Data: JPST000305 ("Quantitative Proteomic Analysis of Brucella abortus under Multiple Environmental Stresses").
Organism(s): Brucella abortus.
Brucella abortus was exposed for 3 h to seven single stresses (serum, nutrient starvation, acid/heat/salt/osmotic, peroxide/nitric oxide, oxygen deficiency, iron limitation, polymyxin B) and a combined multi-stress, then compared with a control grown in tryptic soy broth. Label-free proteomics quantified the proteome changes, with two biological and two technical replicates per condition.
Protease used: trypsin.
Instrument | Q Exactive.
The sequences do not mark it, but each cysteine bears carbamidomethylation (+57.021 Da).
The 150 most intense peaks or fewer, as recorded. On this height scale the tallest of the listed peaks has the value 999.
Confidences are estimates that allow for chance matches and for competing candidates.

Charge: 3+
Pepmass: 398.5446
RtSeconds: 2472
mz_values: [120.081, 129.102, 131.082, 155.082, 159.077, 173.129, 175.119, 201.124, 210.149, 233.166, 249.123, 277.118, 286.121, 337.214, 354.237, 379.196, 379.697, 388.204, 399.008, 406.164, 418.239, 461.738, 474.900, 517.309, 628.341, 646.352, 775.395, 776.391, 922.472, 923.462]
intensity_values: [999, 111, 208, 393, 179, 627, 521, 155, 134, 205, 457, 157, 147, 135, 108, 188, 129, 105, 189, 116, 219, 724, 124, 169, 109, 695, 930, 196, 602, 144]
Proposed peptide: ASLFEEVKDR, 99%
Chemical formula: C52H84N14O18
Theoretical neutral mass: 1192.6088 Da
From protein: Phosphate import ATP-binding protein PstB (pstB, Q57AC2)
Residues: 153-162
Protein's organism: Brucella abortus
Neutral mass: 1192.612 Da
Residues whose order the peaks leave open: A1-S2, K8-D9
Ions assigned: 120.08 F immonium; 131.08 a2; 159.08 b2; 173.13 internal SL-CO; 175.12 y1; 201.12 internal SL; 249.12 internal FE-CO; 277.12 internal FE; 379.20 y6-H2O^2; 379.70 y6-H2O^2 iso1; 388.20 y6^2; 406.16 internal FEE; 418.24 y3; 461.74 y7^2; 517.31 y4; 628.34 y5-H2O; 646.35 y5; 775.40 y6; 776.39 y6 iso1; 922.47 y7